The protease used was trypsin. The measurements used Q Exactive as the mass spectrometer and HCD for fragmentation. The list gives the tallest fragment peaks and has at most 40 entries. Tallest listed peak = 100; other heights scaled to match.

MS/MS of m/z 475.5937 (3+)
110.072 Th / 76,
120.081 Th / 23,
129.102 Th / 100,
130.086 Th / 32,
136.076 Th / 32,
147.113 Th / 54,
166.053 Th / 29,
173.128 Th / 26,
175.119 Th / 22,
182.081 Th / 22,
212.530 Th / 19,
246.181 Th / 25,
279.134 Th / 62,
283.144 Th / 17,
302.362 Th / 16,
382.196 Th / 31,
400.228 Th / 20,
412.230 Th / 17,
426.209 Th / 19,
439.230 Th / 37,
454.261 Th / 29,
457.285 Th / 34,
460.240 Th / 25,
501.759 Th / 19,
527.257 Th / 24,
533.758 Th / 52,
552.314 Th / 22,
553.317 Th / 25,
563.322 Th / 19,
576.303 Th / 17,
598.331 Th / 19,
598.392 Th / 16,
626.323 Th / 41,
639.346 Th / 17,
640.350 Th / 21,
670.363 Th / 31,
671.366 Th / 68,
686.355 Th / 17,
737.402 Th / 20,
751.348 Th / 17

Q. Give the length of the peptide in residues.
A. Peptide length = 13 residues.

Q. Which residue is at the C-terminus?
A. K = lysine.

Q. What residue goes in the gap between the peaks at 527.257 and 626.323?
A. The spacing comes out at 99.066. That corresponds to valine (V), residue mass 99.068.

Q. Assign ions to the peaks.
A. 110.072 H immonium, 129.102 y1-18, 130.086 y1-17, 147.113 y1, 246.181 y2, 382.196 b7^2+, 400.228 y7^2+, 426.209 b4, 454.261 precursor-64^3+, 460.240 b9^2+, 527.257 b5, 533.758 b10^2+, 563.322 y5, 598.331 a6, 598.392 y6-64, 626.323 b6

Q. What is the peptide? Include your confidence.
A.
* RPGDTVHVGM(ox)IVK (almost certain)

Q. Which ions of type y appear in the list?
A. y1, y2, y5 and y7.

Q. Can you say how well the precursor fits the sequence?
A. Computed m/z 475.5941, giving -0.9 ppm error.

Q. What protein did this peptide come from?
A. Alpha-2-macroglobulin (NCTC12000_01797, A0A378K9B0), residues 701 to 713; the same sequence is also encoded elsewhere (other genes: 5).